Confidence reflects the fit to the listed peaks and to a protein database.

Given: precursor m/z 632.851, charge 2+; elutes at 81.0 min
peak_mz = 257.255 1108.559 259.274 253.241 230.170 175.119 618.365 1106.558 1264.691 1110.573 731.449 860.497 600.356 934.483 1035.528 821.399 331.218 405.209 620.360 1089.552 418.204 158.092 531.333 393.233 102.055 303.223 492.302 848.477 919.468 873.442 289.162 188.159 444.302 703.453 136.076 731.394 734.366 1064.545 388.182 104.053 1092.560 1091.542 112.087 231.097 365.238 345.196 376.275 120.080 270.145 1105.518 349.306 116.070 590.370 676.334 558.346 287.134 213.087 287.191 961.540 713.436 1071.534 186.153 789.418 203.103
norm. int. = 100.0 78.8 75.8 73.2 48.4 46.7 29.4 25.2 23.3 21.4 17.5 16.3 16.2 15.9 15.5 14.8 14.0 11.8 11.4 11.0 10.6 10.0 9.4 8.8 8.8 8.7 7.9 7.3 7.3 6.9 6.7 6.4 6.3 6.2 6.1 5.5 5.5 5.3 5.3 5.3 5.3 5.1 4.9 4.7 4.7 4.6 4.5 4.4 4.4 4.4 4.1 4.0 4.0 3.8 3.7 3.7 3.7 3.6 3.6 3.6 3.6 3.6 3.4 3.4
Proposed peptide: [TMT6plex]-TISSLETER [99%]
Mods: a TMT 6/10/11-plex tag on the N-terminus; Molecular formula: C50[13C]4H94N13[15N]O20; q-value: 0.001; Source protein: Neurofilament medium polypeptide (Neurofilament 3) (MGAL_10B066059, A0A8B6BJC2); Taxon: Mytilus galloprovincialis; Order not shown by the fragments: none
Interpreted peaks: 102.055 -> immonium E | 112.087 -> immonium R-NH3 | 158.092 -> y1-NH3 | 175.119 -> y1 | 230.170 -> tag ion | 287.134 -> y2-NH3 | 303.223 -> a1 | 331.218 -> b1 | 388.182 -> y3-NH3 | 405.209 -> y3 | 444.302 -> b2 | 531.333 -> b3 | 590.370 -> a4 | 600.356 -> b4-H2O | 618.365 -> b4 | 703.453 -> a5 | 713.436 -> b5-H2O | 731.449 -> b5 | 734.366 -> y6 | 821.399 -> y7 | 860.497 -> b6 | 934.483 -> y8 | 961.540 -> b7 | 1264.691 -> precursor

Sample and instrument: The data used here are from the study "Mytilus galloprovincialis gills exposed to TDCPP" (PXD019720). Organism of origin: Mytilus galloprovincialis. Peptides were produced with trypsin as the protease. The experiment used LTQ Orbitrap Elite as its mass spectrometer.